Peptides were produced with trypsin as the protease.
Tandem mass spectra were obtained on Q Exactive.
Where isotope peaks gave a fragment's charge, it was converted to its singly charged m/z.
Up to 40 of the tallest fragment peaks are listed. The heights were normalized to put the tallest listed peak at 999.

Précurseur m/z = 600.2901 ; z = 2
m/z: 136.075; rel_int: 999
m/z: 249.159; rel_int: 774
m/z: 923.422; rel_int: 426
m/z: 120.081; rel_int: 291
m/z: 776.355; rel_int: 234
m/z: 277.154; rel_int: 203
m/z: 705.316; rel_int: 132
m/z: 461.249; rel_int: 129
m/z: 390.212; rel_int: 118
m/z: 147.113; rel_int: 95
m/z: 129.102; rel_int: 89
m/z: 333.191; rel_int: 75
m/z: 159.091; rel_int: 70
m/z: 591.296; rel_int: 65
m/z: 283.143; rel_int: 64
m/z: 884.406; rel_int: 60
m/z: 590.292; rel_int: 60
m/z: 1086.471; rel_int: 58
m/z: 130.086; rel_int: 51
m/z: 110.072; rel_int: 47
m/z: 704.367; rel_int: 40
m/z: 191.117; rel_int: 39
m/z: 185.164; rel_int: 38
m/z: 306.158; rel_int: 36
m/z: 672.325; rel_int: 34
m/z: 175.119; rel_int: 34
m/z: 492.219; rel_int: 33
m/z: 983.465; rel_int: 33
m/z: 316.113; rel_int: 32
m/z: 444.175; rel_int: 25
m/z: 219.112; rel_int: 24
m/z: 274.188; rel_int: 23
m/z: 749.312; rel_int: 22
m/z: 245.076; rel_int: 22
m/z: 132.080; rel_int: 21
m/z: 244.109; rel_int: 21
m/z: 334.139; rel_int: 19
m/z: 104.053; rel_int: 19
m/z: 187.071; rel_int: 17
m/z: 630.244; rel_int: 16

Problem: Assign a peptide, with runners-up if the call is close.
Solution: LYFADEAGWK
Probability correct: 99%

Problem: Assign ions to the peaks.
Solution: 147.113 is y1, 333.191 is y2, 390.212 is y3, 461.249 is y4, 590.292 is y5, 705.316 is y6, 776.355 is y7, 923.422 is y8, 277.154 is b2, 129.102 is y1-H2O, 130.086 is y1-NH3, 249.159 is a2, 187.071 is internal AD, 191.117 is internal FA-CO, 219.112 is internal FA, 244.109 is internal GW, 245.076 is internal DE, 316.113 is internal ADE, 334.139 is internal FAD, 120.081 is F immonium, 136.075 is Y immonium, 159.091 is W immonium

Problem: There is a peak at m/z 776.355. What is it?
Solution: m/z 776.355 = y7; the last 7 residues (ADEAGWK), charge 1+.

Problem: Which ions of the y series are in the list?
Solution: y1, y2, y3, y4, y5, y6, y7 and y8.

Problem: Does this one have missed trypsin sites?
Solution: None present.

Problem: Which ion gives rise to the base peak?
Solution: The peak at m/z 136.075 is assigned to Y immonium, which represents the immonium ion of tyrosine.